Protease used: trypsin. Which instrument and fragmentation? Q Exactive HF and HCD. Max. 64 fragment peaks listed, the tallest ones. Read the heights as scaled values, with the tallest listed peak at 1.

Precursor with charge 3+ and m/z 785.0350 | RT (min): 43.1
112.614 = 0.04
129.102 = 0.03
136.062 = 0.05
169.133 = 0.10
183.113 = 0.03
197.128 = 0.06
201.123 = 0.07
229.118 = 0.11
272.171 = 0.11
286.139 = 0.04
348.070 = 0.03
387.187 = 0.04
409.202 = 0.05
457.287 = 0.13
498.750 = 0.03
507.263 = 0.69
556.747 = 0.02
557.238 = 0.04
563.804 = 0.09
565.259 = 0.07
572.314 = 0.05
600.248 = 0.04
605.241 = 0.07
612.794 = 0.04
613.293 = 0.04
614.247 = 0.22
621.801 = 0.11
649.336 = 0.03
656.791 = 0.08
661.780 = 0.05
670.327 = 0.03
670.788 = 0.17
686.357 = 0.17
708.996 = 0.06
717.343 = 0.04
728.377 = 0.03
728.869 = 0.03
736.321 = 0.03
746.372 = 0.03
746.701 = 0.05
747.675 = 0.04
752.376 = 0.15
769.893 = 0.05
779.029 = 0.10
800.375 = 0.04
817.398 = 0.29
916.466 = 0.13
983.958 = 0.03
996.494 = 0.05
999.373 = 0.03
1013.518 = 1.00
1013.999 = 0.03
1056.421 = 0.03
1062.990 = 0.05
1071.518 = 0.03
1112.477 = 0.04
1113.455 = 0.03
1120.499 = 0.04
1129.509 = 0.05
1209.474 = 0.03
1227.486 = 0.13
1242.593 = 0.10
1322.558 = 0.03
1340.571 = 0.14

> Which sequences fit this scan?
LDGTSDKT(+79.97)GTGNLPVMNDGKPR (85%); LDGTSDKTGT(+79.97)GNLPVMNDGKPR (10%)
These differ only in where the modification sits.

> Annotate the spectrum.
272.171: y2, 457.287: y4, 572.314: y5, 686.357: y6, 817.398: y7, 409.202: y7^2+, 916.466: y8, 1013.518: y9, 507.263: y9^2+, 563.804: y10^2+, 649.336: y12^2+, 728.377: y14^2+, 983.958: y18^2+, 1062.990: y20^2+, 708.996: y20^3+, 1120.499: y21^2+, 229.118: b2, 286.139: b3, 387.187: b4, 717.343: b7, 1056.421: b10, 1227.486: b12, 614.247: b12^2+, 1340.571: b13, 670.788: b13^2+, 996.494: y9-NH3, 498.750: y9-NH3^2+, 769.893: y15-H3PO4^2+, 1013.999: y20-H3PO4^2+, 1071.518: y21-H3PO4^2+, 800.375: b8-H3PO4, 1129.509: b12-H3PO4, 1209.474: b12-H2O, 565.259: b12-H3PO4^2+, 605.241: b12-H2O^2+, 1242.593: b13-H3PO4, 1322.558: b13-H2O, 621.801: b13-H3PO4^2+, 661.780: b13-H2O^2+, 670.327: b14-H3PO4^2+, 201.123: a2, 752.376: parent-H3PO4^3+, 779.029: parent-H2O^3+, 169.133: PV-CO internal, 197.128: PV internal, 557.238: PVMND internal